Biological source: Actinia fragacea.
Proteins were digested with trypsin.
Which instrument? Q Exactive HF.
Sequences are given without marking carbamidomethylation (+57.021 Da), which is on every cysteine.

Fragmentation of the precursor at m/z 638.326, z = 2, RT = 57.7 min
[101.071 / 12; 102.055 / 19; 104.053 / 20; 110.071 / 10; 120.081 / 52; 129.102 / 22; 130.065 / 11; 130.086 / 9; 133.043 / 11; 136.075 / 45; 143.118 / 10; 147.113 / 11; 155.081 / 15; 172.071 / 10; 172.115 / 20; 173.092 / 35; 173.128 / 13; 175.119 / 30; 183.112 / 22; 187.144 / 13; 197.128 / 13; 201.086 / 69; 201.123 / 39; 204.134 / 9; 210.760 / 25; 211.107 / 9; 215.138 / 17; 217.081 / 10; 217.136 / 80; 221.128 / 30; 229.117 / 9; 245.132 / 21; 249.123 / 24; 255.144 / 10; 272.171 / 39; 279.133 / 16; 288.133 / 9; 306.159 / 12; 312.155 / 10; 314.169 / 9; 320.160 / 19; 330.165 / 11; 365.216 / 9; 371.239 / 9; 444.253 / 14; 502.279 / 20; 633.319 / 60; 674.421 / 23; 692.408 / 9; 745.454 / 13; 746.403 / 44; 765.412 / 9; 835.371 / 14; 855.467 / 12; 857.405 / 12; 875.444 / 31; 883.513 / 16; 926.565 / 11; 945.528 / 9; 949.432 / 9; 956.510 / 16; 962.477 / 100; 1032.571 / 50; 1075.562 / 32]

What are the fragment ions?
- 102.055: Imm-E
- 104.053: Imm-M
- 173.092: a2
- 175.119: y1
- 201.086: b2
- 255.144: y2-NH3
- 272.171: y2
- 312.155: internal-EIS-H2O
- 314.169: b3
- 330.165: internal-EIS
- 371.239: y3
- 502.279: y4
- 633.319: y5
- 746.403: y6
- 875.444: y7
- 962.477: y8
- 1075.562: y9

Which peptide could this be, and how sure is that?
AEISEIMMVPR
Conf.: 0.99
Another precursor seems to contribute: MISAEAPVLFAK, charge 2, m/z 638.85; its peaks: y1 147.113, b2 245.132, y3 365.216, y6 674.421, y7 745.454, y10 1032.571